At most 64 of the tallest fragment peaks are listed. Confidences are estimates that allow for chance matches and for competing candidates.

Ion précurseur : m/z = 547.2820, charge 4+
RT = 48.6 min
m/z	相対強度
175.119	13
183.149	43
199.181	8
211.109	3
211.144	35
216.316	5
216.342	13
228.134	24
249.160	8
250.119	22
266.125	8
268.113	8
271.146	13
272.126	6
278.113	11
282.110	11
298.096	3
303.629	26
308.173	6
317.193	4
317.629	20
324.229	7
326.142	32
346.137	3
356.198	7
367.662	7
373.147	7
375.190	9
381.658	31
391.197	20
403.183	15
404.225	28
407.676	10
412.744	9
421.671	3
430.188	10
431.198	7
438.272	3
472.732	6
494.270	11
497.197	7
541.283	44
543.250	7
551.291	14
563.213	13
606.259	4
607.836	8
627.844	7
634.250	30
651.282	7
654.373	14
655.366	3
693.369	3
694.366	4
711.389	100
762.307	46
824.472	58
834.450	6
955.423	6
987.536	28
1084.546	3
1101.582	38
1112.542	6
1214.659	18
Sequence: AGHHC[Carbamidomethyl]AQPLINYLGLHSAAR
Confidence: very strong, 99%
Mods: carbamidomethylation on C5 | Molecular formula: C95H148N32O26S | Monoisotopic mass: 2185.0963 Da | Share of listed intensity explained: 81% | Backbone bonds with an ion: 16 of 19 | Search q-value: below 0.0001 | From protein: Cysteine desulfurase (IGS65_006575, A0AAX1K0X7) | Species: Streptococcus mutans
Identified fragments: y1+ = 175.119, internal PL-CO = 183.149, internal PL = 211.144, internal IN = 228.134, internal NY-CO = 250.119, b3+ = 266.125, y5++ = 271.146, internal NY = 278.113, b5++ = 282.110, internal HC[Carbamidomethyl] = 298.096, internal GLH = 308.173, y3+ = 317.193, b6++ = 317.629, internal PLI = 324.229, y7++ = 356.198, b7-NH3++ = 373.147, a4+ = 375.190, b7++ = 381.658, internal INY = 391.197, b4+ = 403.183, y4+ = 404.225, y8++ = 412.744, b8-NH3++ = 421.671, b8++ = 430.188, internal PLIN = 438.272, y9++ = 494.270, y5+ = 541.283, y10++ = 551.291, b5+ = 563.213, a6+ = 606.259, y11++ = 607.836, b6+ = 634.250, y6+ = 654.373, y12-H2O++ = 655.366, y7-NH3+ = 694.366, y7+ = 711.389, b7+ = 762.307, y8+ = 824.472, b9-NH3+ = 955.423, y9+ = 987.536, y10-NH3+ = 1084.546, y10+ = 1101.582, y11+ = 1214.659

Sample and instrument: The sample was obtained from Streptococcus mutans serotype C. The sample: material: cytoplasmic membrane; medium: Terleckyj defined medium; genotype: wild type. Proteins were cut into peptides with trypsin. The peptides were measured on Q Exactive HF.